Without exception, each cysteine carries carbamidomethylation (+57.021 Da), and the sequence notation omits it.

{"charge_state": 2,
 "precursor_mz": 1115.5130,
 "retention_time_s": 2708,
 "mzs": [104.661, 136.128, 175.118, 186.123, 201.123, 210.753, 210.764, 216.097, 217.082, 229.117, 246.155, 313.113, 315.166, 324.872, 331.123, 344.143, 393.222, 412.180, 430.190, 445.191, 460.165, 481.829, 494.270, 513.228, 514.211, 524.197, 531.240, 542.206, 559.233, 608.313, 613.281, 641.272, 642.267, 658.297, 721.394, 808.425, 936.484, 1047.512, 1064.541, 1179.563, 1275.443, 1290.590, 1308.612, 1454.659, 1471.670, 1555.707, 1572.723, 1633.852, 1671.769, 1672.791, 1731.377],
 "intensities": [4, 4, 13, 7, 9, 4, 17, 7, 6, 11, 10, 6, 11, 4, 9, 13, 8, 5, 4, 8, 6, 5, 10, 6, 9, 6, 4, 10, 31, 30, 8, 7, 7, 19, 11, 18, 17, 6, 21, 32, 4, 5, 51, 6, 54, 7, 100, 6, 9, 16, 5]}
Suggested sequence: VEDTNVTYEDQQSINTFAR [very strong, 99%]
Mods: none | Chemical formula: C94H144N26O37 | Mass error: -3.2 ppm | Matched intensity: 82% | Measured neutral mass: 2229.011 Da | Residues the ladder does not order: V1-E2
Matched peaks: 175.118 (y(1)), 201.123 (a(2)), 216.097 (int. TN), 217.082 (int. DT), 229.117 (b(2)), 246.155 (y(2)), 313.113 (int. DTN-H2O), 315.166 (int. TNV), 331.123 (int. DTN), 344.143 (b(3)), 393.222 (y(3)), 430.190 (int. DTNV), 445.191 (b(4)), 460.165 (int. EDTN), 494.270 (y(4)), 531.240 (a(5)), 542.206 (b(5)-NH3), 559.233 (b(5)), 608.313 (y(5)), 641.272 (b(6)-NH3), 658.297 (b(6)), 721.394 (y(6)), 808.425 (y(7)), 936.484 (y(8)), 1047.512 (y(9)-NH3), 1064.541 (y(9)), 1179.563 (y(10)), 1290.590 (y(11)-H2O), 1308.612 (y(11)), 1454.659 (y(12)-NH3), 1471.670 (y(12)), 1555.707 (y(13)-NH3), 1572.723 (y(13))

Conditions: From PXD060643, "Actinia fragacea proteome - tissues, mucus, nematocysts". Species of origin: Actinia fragacea. Protein digestion was performed with trypsin. Source instrument: Q Exactive HF.